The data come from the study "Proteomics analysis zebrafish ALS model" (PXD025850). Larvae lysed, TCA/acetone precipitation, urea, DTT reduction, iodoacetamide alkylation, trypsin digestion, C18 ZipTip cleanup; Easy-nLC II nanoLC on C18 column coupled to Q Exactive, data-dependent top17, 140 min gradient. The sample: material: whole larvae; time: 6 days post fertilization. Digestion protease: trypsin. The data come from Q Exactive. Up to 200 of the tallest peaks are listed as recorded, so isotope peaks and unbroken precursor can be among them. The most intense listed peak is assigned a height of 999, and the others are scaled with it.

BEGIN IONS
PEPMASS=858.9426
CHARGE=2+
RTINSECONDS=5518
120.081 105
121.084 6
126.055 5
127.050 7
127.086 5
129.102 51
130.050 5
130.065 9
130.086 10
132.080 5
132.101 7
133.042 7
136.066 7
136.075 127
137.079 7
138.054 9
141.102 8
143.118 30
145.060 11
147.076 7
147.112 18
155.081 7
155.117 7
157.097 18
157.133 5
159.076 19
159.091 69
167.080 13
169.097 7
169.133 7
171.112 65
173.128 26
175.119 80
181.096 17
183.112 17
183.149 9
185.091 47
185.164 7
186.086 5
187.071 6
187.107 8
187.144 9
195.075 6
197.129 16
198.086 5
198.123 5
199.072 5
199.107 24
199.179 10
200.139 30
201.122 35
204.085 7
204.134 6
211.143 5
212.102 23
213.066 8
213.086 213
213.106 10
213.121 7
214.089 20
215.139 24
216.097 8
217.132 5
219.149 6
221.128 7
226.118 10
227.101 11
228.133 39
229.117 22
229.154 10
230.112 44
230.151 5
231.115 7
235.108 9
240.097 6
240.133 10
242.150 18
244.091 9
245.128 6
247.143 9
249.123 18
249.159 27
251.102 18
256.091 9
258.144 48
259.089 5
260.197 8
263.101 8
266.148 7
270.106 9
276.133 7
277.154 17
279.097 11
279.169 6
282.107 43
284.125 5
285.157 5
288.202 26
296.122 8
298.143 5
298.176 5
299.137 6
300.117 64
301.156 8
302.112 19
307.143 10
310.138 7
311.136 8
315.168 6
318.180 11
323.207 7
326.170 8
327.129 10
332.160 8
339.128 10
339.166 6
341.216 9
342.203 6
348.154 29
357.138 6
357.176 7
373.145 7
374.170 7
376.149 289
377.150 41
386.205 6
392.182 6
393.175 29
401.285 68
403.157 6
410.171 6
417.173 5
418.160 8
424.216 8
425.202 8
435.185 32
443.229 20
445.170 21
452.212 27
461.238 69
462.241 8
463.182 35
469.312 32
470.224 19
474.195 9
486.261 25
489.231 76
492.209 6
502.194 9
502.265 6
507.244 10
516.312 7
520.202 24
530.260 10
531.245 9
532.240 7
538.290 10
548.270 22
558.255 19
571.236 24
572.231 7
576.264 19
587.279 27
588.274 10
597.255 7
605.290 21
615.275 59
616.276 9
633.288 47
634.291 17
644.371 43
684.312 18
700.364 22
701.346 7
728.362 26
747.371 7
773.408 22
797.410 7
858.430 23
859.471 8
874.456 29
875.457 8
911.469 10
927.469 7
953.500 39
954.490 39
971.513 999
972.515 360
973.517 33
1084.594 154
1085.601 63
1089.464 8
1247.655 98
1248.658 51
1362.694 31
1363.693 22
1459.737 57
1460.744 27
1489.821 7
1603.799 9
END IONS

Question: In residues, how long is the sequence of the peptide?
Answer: It has 15 residues.

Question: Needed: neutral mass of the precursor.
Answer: Applying (m/z − 1.00728) × 2 yields 1715.871 Da.

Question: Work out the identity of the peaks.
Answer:
- y1, 175.12
- y2, 288.20
- y3, 401.29
- y4, 516.31
- y5, 644.37
- y6, 773.41
- y7, 874.46
- y8, 971.51
- y8++, 486.26
- y9, 1084.59
- y10, 1247.66
- y11, 1362.69
- y12, 1459.74
- y14, 1603.80
- b2, 171.11
- b3, 258.14
- b5, 470.22
- b6, 633.29
- y8-H2O, 953.50
- y8-NH3, 954.49
- b3-H2O, 240.13
- b5-H2O, 452.21
- b6-H2O, 615.28
- b7-H2O, 728.36
- a2, 143.12
- a3, 230.15
- a6, 605.29
- internal-GS-H2O, 127.05
- internal-GS, 145.06
- internal-SP-CO, 157.10
- internal-SP-H2O, 167.08
- internal-PT-H2O, 181.10
- internal-LP-CO, 183.15
- internal-SP, 185.09
- internal-PT, 199.11
- internal-DI-CO, 201.12
- internal-LP, 211.14
- internal-PD, 213.09
- internal-QD-CO, 216.10
- internal-DI, 229.12
- internal-QD, 244.09
- internal-YL-CO, 249.16
- internal-DY-CO, 251.10
- internal-YL, 277.15
- internal-DY, 279.10
- internal-SPD-H2O, 282.11
- internal-SPD, 300.12
- internal-DIL, 342.20
- internal-GSPD, 357.14
- internal-QDI, 357.18
- internal-PDY, 376.15
- internal-DYL, 392.18
- internal-SPDY, 463.18
- internal-PDYL, 489.23
- internal-PTEQD, 571.24
- Y immonium, 136.08
- Y immonium isotope, 137.08
- internal-PD isotope, 214.09
- internal-PDY isotope, 377.15
- b6-H2O isotope, 616.28
- b6 isotope, 634.29
- y7 isotope, 875.46
- y8 isotope, 972.52
- y8 2nd isotope, 973.52
- y9 isotope, 1085.60
- y10 isotope, 1248.66
- y11 isotope, 1363.69
- y12 isotope, 1460.74

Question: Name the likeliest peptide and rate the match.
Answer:
1. IGSPDYLPTEQDILR (almost certain, 99%)

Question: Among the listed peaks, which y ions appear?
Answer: y1, y2, y3, y4, y5, y6, y7, y8, y9, y10, y11, y12 and y14.

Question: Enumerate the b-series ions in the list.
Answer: b2, b3, b5 and b6.

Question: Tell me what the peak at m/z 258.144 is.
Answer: mz=258.144; ion=b3; description=the first 3 residues (IGS), charge 1+

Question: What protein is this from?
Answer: Guanine nucleotide-binding protein G(o) subunit alpha (gnao1b, Q6P967), residues 163 to 177.